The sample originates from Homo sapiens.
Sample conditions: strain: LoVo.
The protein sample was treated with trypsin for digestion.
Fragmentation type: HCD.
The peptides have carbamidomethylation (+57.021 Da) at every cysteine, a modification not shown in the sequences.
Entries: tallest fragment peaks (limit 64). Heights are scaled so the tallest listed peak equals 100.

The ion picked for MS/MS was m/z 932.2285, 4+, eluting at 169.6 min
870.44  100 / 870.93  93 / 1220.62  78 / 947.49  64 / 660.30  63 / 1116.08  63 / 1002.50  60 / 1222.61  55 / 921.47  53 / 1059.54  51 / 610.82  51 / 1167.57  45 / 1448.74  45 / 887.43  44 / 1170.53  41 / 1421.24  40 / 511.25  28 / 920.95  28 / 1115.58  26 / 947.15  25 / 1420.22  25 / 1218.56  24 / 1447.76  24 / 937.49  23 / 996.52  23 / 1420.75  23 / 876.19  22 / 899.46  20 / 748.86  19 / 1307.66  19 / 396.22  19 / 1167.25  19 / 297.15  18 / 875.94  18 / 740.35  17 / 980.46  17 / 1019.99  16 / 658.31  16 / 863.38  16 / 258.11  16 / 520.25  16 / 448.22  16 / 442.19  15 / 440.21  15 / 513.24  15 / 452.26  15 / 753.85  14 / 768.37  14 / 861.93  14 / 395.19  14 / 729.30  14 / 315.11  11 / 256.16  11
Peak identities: 452.26 [y4], 1220.62 [y11], 610.82 [y11^2], 1448.74 [y13], 870.44 [y16^2], 920.95 [y17^2], 1002.50 [y18^2], 1115.58 [y20^2], 1222.61 [y22^2], 1307.66 [y24^2], 1420.22 [y26^2], 947.15 [y26^3], 740.35 [b8], 887.43 [b9], 861.93 [y16-17^2], 395.19 [b4-17], 258.11 [internal AGE], 297.15 [internal PQA], 396.22 [internal PQAV], 442.19 [internal PSAGE], 511.25 [internal PQAVD], 520.25 [internal PGHLD], 947.49 [y26^3 iso1], 1116.08 [y20^2 iso1]
ID: INPSAGEAFPQAVDVLLYTPGHLDPAEKVEDAHPK
Chance of being right: 90%
PTMs: none
Formula: C168H257N43O53
Mass error: +3.0 ppm
Share of listed intensity explained: 52%
Backbone bonds with an ion: 11 of 34
Residues whose order the peaks leave open: I1-A8, P10-Q11, A12-V13, D14-V15, P20-H22, L23-D24, P25-D31, A32-K35